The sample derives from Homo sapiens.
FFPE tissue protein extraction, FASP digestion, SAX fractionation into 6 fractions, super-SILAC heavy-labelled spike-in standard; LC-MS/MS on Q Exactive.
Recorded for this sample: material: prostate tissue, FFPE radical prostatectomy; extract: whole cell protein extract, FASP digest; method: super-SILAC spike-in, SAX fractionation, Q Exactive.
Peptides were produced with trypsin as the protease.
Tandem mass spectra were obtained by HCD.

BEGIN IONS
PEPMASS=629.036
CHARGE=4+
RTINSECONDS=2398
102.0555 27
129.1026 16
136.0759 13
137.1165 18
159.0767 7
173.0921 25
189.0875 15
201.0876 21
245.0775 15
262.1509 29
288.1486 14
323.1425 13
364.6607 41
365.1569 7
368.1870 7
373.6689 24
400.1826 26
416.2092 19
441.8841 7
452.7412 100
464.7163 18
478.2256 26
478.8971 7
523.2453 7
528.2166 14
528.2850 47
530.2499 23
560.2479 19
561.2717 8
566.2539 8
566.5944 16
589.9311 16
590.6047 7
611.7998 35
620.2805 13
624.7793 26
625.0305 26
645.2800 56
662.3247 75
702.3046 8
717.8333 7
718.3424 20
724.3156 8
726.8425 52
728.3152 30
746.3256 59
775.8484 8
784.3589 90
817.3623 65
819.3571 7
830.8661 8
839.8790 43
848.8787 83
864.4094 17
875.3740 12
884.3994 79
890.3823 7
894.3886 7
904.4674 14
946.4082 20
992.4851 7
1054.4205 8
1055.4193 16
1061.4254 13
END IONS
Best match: RMQNDTAEN(deam)ETTEKEEKSESR (confidence 99%)
Elemental formula: C97H161N31O45S; Calculated mass: 2512.0984 Da; Protein's organism: Homo sapiens; Observed mass: 2512.115 Da; Stretches of unproven order: R1-M2, E13-K14, E16-K17, S18-E19, S20-R21
Matched peaks:
y13^2 784.3589
y14^2 848.8787
y15^2 884.3994
y11^2 662.3247
b7 817.3623
b6 746.3256
b5 645.2800
y12^2 726.8425
y14-18^2 839.8790
b6-18^2 364.6607
y10^2 611.7998
b6-18 728.3152
y2 262.1509
E immonium 102.0555
b7-18^2 400.1826
y4 478.2256
p-17^4 624.7793
p-17^4 13C 625.0305
internal TA 173.0921
b6^2 373.6689
b4 530.2499
internal AE 201.0876
b8 946.4082
y6-17 718.3424
b3 416.2092
y7 864.4094
y15^3 589.9311
internal EN(deam) 245.0775
b2 288.1486
b5^2 323.1425
b9 1061.4254
y9^2 561.2717
y14^3 566.2539
y13-17^2 775.8484
y12-18^2 717.8333
y11^3 441.8841
b6-17^2 365.1569
y6^2 368.1870
y13^3 523.2453